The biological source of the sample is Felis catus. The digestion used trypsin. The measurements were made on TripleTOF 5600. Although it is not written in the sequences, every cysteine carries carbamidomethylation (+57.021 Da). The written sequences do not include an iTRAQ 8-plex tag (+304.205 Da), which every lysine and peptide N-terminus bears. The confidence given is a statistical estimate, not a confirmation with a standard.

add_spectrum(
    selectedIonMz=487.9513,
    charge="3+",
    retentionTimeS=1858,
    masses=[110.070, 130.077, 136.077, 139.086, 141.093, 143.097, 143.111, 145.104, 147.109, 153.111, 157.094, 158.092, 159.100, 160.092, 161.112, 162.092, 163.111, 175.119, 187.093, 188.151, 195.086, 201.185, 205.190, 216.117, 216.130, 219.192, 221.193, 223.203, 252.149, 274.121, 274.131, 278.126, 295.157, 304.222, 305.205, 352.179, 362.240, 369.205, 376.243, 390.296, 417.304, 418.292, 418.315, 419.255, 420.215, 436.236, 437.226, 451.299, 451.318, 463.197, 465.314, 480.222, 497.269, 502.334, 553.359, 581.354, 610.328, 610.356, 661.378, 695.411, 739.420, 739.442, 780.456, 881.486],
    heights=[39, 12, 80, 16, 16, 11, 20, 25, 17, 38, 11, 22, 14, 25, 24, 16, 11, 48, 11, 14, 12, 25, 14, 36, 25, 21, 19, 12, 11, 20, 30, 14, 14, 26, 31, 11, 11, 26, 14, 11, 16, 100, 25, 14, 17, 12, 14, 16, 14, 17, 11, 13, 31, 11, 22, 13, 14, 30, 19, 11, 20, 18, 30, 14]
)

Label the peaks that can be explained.
110.070: Imm-H | 136.077: Imm-Y | 158.092: y1-NH3 | 175.119: y1 | 390.296: a1 | 418.292: b1 | 480.222: y4-NH3 | 553.359: a2 | 581.354: b2 | 610.328: y5 | 739.420: b4 | 881.486: y8

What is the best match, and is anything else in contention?
1. LYTGLIQGHR, probability 99%

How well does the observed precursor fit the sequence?
Since the calculated m/z is 487.9542, the error works out to -5.9 ppm.

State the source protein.
Metabolism of cobalamin associated A (MMAA, A0ABI7ZM88), residues 148 to 157.